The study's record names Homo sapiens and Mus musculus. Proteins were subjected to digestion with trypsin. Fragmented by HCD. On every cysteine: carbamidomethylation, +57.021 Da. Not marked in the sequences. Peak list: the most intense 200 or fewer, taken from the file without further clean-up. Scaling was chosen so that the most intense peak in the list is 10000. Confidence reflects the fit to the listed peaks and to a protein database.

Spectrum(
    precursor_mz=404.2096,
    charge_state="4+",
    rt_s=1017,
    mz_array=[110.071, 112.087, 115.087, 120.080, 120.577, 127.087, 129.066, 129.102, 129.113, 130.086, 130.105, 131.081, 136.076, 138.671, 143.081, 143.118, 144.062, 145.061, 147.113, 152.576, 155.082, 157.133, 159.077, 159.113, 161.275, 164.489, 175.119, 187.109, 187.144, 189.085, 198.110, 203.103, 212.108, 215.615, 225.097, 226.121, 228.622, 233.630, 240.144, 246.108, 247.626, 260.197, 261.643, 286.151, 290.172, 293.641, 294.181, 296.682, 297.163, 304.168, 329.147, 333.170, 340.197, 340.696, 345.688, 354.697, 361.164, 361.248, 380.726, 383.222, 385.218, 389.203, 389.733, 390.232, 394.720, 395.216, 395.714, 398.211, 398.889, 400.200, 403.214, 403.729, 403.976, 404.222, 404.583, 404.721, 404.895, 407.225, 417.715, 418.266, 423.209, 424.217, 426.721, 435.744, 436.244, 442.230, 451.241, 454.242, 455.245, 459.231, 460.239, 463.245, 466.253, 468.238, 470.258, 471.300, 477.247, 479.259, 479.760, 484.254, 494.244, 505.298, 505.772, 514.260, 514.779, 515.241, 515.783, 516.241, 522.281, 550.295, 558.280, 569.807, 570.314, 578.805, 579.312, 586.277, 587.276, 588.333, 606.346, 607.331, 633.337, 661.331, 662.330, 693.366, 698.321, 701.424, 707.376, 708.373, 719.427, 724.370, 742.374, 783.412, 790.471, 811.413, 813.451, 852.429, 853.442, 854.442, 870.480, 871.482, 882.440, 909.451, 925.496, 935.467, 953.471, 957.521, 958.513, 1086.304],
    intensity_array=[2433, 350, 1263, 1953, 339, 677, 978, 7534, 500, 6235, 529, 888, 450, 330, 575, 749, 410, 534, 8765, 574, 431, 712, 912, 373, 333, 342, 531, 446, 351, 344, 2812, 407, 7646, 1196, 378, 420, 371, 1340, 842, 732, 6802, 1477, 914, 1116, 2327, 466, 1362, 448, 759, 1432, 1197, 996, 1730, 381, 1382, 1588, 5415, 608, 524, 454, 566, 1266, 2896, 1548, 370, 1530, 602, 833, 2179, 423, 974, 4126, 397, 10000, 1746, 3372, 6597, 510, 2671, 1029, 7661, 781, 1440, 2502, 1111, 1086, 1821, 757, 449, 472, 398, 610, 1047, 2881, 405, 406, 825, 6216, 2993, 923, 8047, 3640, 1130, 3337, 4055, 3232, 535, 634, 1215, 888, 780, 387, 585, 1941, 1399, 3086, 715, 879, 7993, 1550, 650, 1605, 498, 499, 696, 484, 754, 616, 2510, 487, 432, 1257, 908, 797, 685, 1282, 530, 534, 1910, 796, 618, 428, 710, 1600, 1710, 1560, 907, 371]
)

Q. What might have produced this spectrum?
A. {"RM(ox)GPGAASGGERPNLK": "99%"}

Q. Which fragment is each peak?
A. immonium R-NH3 (112.087), y1-H2O+ (129.102), a1+ (129.113), y1-NH3+ (130.086), y1-H2O+ 13C (130.105), b2-NH3++ (144.062), y1+ (147.113), b2++ (152.576), b2-CH4SO+ (240.144), y2+ (260.197), b6++ (293.641), a3+ (333.170), b3+ (361.164), y8++ (435.744), y8++ 13C (436.244), b5-CH4SO+ (451.241), y9-H2O++ (470.258), y9++ (479.259), y9++ 13C (479.760), y10-H2O++ (505.772), y10++ (514.779), b5+ (515.241), b5+ 13C (516.241), b6-CH4SO+ (522.281), y11++ (550.295), a6+ (558.280), y12-H2O++ (569.807), y12++ (578.805), y12++ 13C (579.312), b6+ (586.277), b6+ 13C (587.276), y7+ (813.451), y8-NH3+ (853.442), y8-NH3+ 13C (854.442), y8+ (870.480), y8+ 13C (871.482), y9+ (957.521)
Probable co-eluting peptide: REHALTSGTIK, 3+, precursor 404.89. Ions: b2+ (286.151), y4+ (418.266), b3+ (423.209), b4+ (494.244), y5+ (505.298), y6+ (606.346), b5+ (607.331), b6+ (708.373), y7+ (719.427), y8+ (790.471), b8+ (852.429)